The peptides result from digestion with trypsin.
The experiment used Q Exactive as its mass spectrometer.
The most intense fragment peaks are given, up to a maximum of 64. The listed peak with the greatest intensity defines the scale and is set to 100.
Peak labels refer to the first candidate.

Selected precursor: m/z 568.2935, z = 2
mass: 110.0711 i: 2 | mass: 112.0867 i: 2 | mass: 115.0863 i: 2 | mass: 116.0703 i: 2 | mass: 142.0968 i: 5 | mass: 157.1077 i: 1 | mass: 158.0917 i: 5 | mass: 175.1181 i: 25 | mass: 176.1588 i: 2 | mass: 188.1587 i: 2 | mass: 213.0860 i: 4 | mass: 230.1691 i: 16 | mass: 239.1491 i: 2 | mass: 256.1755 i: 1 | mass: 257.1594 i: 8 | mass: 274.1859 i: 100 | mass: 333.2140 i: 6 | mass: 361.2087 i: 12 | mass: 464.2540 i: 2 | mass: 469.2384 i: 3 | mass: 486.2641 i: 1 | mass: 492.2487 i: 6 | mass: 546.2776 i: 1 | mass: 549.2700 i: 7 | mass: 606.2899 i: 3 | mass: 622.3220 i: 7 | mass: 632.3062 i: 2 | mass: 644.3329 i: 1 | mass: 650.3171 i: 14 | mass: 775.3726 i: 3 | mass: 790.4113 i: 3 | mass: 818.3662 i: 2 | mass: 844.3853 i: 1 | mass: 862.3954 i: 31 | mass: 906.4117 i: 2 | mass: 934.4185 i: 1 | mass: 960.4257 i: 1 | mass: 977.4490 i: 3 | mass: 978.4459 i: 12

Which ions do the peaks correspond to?
y1 (175.1181); y2 (274.1859); y4 (486.2641); y6 (644.3329); y7 (775.3726); b1 (361.2087); b2 (492.2487); b3 (549.2700); b4 (650.3171); b6 (862.3954); y1-H2O (157.1077); y1-NH3 (158.0917); y2-H2O (256.1755); y2-NH3 (257.1594); y4-NH3 (469.2384); b4-H2O (632.3062); b6-H2O (844.3853); a1 (333.2140); a2 (464.2540); a4 (622.3220); int. PD (213.0860); imm R-NH3 (112.0867); whole tag (230.1691)

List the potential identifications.
(+229.16)-MMGTPDVR
Estimated probability: 99%

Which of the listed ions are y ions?
y1, y2, y4, y6 and y7.